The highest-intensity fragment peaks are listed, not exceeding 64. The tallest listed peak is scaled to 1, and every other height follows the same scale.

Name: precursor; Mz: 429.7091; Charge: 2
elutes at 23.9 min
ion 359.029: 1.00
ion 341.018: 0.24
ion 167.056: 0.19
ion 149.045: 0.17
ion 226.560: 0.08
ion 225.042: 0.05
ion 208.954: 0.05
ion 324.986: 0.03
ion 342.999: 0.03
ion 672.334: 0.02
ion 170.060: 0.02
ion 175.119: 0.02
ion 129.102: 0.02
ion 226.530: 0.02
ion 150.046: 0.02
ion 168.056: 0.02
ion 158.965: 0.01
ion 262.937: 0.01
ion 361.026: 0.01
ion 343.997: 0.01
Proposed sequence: WPEAAER, probability 90%
PTMs: none
Share of listed intensity explained: 2%
Backbone bonds with an ion: 2 of 6
Measured neutral mass: 857.404 Da
Residues the ladder does not order: P2-E6
Peak annotations:
175.119,y1
672.334,y6

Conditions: The sample was prepared from Fomitopsis pinicola. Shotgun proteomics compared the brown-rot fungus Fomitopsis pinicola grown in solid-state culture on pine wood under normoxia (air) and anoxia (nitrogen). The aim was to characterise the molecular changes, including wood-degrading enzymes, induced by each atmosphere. The digesting enzyme was trypsin. The peptides were measured on Orbitrap Exploris 480.